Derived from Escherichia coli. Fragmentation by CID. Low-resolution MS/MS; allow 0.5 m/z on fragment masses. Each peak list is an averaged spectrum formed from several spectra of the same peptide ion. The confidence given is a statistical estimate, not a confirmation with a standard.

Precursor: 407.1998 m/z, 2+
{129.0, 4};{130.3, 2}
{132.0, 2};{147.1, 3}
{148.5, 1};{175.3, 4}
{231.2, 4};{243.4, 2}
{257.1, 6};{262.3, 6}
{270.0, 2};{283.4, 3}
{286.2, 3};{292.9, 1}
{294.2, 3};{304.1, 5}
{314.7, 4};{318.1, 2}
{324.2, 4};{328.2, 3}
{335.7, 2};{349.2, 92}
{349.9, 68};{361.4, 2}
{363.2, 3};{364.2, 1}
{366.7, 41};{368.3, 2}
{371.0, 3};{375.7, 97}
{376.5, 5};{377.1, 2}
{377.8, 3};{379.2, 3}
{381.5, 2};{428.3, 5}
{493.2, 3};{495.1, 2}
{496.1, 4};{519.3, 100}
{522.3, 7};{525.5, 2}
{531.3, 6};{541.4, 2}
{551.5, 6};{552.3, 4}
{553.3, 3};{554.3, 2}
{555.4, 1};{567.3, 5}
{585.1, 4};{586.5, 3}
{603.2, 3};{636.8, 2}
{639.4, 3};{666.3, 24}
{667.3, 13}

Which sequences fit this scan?
M[+15.9949]FAVSSR [0.90]

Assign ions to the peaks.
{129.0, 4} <n/a>;{130.3, 2} <n/a>
{132.0, 2} <n/a>;{147.1, 3} <n/a>
{148.5, 1} <n/a>;{175.3, 4} <n/a>
{231.2, 4} <n/a>;{243.4, 2} <n/a>
{257.1, 6} <n/a>;{262.3, 6} <y2>
{270.0, 2} <n/a>;{283.4, 3} <n/a>
{286.2, 3} <n/a>;{292.9, 1} <n/a>
{294.2, 3} <n/a>;{304.1, 5} <n/a>
{314.7, 4} <n/a>;{318.1, 2} <n/a>
{324.2, 4} <n/a>;{328.2, 3} <n/a>
{335.7, 2} <n/a>;{349.2, 92} <y3>
{349.9, 68} <n/a>;{361.4, 2} <n/a>
{363.2, 3} <n/a>;{364.2, 1} <n/a>
{366.7, 41} <n/a>;{368.3, 2} <n/a>
{371.0, 3} <n/a>;{375.7, 97} <n/a>
{376.5, 5} <n/a>;{377.1, 2} <n/a>
{377.8, 3} <n/a>;{379.2, 3} <n/a>
{381.5, 2} <n/a>;{428.3, 5} <n/a>
{493.2, 3} <n/a>;{495.1, 2} <n/a>
{496.1, 4} <n/a>;{519.3, 100} <y5>
{522.3, 7} <n/a>;{525.5, 2} <n/a>
{531.3, 6} <n/a>;{541.4, 2} <n/a>
{551.5, 6} <n/a>;{552.3, 4} <n/a>
{553.3, 3} <n/a>;{554.3, 2} <n/a>
{555.4, 1} <n/a>;{567.3, 5} <n/a>
{585.1, 4} <n/a>;{586.5, 3} <n/a>
{603.2, 3} <n/a>;{636.8, 2} <n/a>
{639.4, 3} <b6>;{666.3, 24} <y6>
{667.3, 13} <y6 iso1>

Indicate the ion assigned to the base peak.
m/z 519.3 = y5; the last 5 residues (AVSSR), charge 1+.

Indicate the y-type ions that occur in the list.
y2, y3, y5 and y6.

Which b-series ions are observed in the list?
b6.

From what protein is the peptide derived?
Sulfate transport system permease protein CysT (cysU, P16701), residues 1 to 7.